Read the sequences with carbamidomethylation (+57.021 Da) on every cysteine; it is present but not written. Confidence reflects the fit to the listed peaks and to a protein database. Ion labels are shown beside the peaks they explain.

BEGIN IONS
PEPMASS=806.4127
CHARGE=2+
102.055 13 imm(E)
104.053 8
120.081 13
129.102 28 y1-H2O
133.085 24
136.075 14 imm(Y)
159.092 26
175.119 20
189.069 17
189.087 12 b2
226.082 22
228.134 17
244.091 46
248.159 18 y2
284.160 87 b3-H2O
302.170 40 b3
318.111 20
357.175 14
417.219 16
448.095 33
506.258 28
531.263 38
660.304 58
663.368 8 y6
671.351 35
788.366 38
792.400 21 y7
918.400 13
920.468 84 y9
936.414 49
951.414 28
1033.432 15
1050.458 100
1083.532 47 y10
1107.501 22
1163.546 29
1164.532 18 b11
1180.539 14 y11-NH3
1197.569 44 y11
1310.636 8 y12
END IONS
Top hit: STLLNYGAETNTVTK
Confidence: confident
PTMs: none
Elemental formula: C69H114N18O26
Theoretical neutral mass: 1610.8152 Da
Mass error: -2.7 ppm
Share of listed intensity explained: 39%
Neutral mass: 1610.811 Da

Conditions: Sample species: Mus musculus. Experimental condition: material: brain; extract: anti-TMEM106B immunoprecipitate. Enzymatic digestion was performed using trypsin. For these measurements the instrument was Q Exactive.